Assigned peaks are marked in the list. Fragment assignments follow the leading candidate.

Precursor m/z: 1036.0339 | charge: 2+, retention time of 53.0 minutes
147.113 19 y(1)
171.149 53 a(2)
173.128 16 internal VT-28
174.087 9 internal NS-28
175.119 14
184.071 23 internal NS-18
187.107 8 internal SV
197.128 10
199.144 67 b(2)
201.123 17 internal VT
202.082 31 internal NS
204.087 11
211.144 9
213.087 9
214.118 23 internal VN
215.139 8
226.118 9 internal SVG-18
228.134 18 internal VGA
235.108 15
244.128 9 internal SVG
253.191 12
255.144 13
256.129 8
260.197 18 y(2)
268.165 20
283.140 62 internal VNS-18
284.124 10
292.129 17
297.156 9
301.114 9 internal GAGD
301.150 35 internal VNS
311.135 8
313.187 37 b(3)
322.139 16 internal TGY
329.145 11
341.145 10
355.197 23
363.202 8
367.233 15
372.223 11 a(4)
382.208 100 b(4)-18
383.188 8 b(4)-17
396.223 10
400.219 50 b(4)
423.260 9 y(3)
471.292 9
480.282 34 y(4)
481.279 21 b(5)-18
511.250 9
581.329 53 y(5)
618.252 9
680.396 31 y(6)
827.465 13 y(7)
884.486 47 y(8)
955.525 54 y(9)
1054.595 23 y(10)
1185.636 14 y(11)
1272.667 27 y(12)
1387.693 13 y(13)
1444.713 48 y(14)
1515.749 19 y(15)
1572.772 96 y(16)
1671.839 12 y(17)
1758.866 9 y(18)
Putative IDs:
1. VVNSVGAGDSMVAGFVTGYLK	near certain
Modifications: none
Theoretical neutral mass: 2070.0456 Da
Mass error: +3.7 ppm
Intensity explained: 81%
Cleavages seen: 19 of 20
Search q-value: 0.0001
Neutral mass: 2070.053 Da
Stretches of unproven order: none

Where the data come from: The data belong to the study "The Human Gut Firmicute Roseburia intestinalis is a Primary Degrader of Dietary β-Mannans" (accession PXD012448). Sampled organism(s): Roseburia intestinalis L1-82. Enzymatic digestion was performed using trypsin. How were the spectra acquired? On Q Exactive, using HCD.